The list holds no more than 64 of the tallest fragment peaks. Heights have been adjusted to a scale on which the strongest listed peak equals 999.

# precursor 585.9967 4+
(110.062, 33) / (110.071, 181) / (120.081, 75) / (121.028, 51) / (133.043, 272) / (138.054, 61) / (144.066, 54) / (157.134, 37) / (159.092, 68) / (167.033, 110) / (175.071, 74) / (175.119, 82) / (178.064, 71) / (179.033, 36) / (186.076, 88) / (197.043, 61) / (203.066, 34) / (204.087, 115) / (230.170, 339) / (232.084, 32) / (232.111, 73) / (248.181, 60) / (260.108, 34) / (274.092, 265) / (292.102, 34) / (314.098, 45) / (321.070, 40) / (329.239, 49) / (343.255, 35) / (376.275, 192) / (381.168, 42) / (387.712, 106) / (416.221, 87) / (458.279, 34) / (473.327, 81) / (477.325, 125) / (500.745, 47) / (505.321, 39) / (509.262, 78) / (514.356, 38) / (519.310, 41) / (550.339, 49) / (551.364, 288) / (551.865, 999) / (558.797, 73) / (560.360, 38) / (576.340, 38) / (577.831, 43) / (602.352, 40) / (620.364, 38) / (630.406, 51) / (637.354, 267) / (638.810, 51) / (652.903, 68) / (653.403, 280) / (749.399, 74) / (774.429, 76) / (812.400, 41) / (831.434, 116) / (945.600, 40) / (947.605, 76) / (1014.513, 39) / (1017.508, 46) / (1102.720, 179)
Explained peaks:
y1: 376.28
y2: 477.33
y3: 637.35
y4^2: 387.71
y5: 831.43
y5^2: 416.22
y6: 1017.51
y6^2: 509.26
y7^2: 558.80
y8^2: 638.81
b2: 203.07
y6-17^2: 500.75
b3-18: 314.10
a2: 175.07
int. WGH: 381.17
immonium H: 110.07
immonium C(cam): 133.04
immonium W: 159.09
whole tag: 230.17
Rank 1: DSEC[Carbamidomethyl]C[Carbamidomethyl]GDQLC[Carbamidomethyl]VWGHC[Carbamidomethyl]TK[TMT6plex]
ID confidence: very strong
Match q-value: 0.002
Protein's organism: Homo sapiens
Order not fixed by the main ion series: D1-S2, E3-L9

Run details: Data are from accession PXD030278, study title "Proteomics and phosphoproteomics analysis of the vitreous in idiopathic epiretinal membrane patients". Species sampled: Homo sapiens. The digestion used trypsin. The fragmentation method was HCD, and the measurements were made on Orbitrap Exploris 480.